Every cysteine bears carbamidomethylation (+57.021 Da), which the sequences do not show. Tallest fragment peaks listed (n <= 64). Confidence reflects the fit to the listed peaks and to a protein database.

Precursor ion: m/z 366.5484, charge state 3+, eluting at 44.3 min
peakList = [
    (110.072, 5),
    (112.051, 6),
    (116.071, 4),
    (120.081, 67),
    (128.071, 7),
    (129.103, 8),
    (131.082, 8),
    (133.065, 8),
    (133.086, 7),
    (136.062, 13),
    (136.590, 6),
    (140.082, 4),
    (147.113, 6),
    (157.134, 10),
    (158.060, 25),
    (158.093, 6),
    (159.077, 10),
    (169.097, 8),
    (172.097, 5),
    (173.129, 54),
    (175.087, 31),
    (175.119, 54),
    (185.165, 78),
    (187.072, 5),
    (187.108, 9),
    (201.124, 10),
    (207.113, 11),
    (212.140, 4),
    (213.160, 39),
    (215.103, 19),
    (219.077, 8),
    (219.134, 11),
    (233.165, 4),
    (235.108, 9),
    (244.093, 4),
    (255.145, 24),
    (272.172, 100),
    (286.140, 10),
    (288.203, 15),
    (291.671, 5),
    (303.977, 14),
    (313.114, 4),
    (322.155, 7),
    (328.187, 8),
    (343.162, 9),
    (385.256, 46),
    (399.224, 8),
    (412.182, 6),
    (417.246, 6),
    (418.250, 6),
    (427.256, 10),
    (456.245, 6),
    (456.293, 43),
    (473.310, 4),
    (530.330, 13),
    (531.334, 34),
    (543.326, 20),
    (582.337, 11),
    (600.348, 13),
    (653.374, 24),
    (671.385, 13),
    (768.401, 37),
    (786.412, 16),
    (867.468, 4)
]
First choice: VLVDAGSALPR
Confidence in the match: secure, 99%
Theoretical neutral mass: 1096.6241 Da | Mass error: -0.6 ppm | Cleavages seen: 9 of 10 | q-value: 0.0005 | Organism: Mus musculus
Marked peaks:
131.082: SA-CO internal
136.590: y2²⁺
158.093: y1-NH3
159.077: SA internal
175.119: y1
185.165: a2
187.072: DA internal
187.108: VD-CO internal
213.160: b2
215.103: VD internal
244.093: DAG internal
255.145: y2-NH3
272.172: y2
286.140: VDA internal
291.671: y6-H2O²⁺
328.187: LVD internal
343.162: VDAG internal
385.256: y3
399.224: LVDA internal
427.256: b4
456.293: y4
543.326: y5
582.337: y6-H2O
600.348: y6
653.374: y7-H2O
671.385: y7
768.401: y8-H2O
786.412: y8
867.468: y9-H2O

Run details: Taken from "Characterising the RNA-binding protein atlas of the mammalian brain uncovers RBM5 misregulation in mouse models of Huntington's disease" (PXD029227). Sample origin: Mus musculus. The study develops brain-pCLAP, a UV cross-linking and oligo(dT) pull-down workflow that identifies RNA-binding proteins and their RNA-binding regions in mouse brain. In these runs, one hemisphere of each wild-type mouse brain was UV cross-linked and the other was left un-cross-linked as background control. Four mice were used. Sample conditions: material: brain hemisphere dissociated cells; genotype: wild type (R6/2 littermate); treatment: UV cross-linked (254 nm); extract: oligo(dT) pull-down of RNA-bound peptides; method: Q Exactive HF, C18 nanoLC, DDA. Cleaved with trypsin. These are HCD spectra.